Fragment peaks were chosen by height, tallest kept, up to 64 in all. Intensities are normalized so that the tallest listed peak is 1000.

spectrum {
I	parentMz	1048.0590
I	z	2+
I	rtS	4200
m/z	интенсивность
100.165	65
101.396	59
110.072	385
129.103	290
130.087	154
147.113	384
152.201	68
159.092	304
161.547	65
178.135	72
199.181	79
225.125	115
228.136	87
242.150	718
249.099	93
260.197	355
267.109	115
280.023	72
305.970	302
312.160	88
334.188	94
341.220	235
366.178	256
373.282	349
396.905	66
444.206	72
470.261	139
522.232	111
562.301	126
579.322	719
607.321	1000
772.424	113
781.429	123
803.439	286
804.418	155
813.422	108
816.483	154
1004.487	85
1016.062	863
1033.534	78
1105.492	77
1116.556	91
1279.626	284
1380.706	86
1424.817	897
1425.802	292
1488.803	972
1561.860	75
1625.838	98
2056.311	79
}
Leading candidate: IQVEHPVTEM[Oxidation]VTNLDLIK, 0.99
Modifications: oxidation on M10
Formula: C92H155N23O30S
Monoisotopic mass: 2094.1031 Da
Cleavages seen: 12 of 17
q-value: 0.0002
Protein: Biotin carboxylase (accC, Q187P8)
Neutral mass: 2094.103 Da
Peak annotations: 147.11 = y(1)+, 260.20 = y(2)+, 373.28 = y(3)+, 816.48 = y(7)+, 1488.80 = y(13)+, 1625.84 = y(14)+, 813.42 = y(14)++, 242.15 = b(2)+, 341.22 = b(3)+, 470.26 = b(4)+, 607.32 = b(5)+, 803.44 = b(7)+, 1033.53 = b(9)+, 1279.63 = b(11)+, 1380.71 = b(12)+, 804.42 = b(14)++, 129.10 = y(1)-H2O+, 130.09 = y(1)-NH3+, 1561.86 = y(14)-CH4SO+, 781.43 = y(14)-CH4SO++, 225.13 = b(2)-NH3+, 579.32 = a(5)+, 1016.06 = p-CH4SO++, 228.14 = QV internal, 249.10 = EH-H2O internal, 267.11 = EH internal, 334.19 = HPV internal, 366.18 = VEH internal, 444.21 = TNLD internal, 110.07 = imm H

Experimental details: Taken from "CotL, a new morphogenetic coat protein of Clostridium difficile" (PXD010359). The sample material stems from Clostridioides difficile 630. Recorded for this sample: strain: 630; material: spores; extract: total spore proteins, urea 8 M. Protease used: trypsin. The spectra come from Q Exactive HF, and fragmentation was by HCD.